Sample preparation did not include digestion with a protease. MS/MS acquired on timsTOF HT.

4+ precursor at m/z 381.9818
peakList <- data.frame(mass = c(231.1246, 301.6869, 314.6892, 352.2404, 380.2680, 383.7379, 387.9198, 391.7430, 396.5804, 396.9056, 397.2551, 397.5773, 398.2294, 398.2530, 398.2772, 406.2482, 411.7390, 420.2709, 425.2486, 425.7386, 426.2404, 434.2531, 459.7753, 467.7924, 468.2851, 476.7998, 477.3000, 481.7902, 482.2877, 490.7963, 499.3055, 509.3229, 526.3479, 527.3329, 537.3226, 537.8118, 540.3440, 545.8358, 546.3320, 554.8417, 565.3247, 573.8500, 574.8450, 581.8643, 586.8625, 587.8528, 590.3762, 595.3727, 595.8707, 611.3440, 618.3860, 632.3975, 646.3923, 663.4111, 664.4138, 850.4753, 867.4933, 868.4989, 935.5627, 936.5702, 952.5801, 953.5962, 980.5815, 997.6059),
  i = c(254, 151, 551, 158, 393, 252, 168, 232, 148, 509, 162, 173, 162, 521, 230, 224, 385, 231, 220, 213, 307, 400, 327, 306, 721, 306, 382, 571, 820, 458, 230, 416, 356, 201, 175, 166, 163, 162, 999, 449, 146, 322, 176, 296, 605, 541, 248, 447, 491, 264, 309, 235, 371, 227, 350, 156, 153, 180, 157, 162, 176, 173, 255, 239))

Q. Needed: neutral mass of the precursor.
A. Neutral mass = 4 × (m/z − 1.00728) = 1523.898 Da.

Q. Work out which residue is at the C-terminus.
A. Threonine, symbol T.

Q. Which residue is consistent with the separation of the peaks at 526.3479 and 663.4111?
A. The difference is 137.0632, which corresponds to histidine (H), residue mass 137.0589.

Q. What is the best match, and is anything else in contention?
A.
1. QLRKHFGIKVPTT (confident)

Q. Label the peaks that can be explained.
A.
398.25 b(3)
526.35 b(4)
663.41 b(5)
867.49 b(7)
434.25 b(7)++
980.58 b(8)
490.80 b(8)++
554.84 b(9)++
509.32 b(4)-NH3
850.48 b(7)-NH3
425.25 b(7)-H2O++
425.74 b(7)-NH3++
481.79 b(8)-H2O++
482.29 b(8)-NH3++
545.84 b(9)-H2O++
546.33 b(9)-NH3++
595.37 b(10)-H2O++
595.87 b(10)-NH3++
398.28 internal-GIKV

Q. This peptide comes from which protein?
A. Mitochondrial dicarboxylate carrier (Slc25a10, Q9QZD8), residues 275 to 287.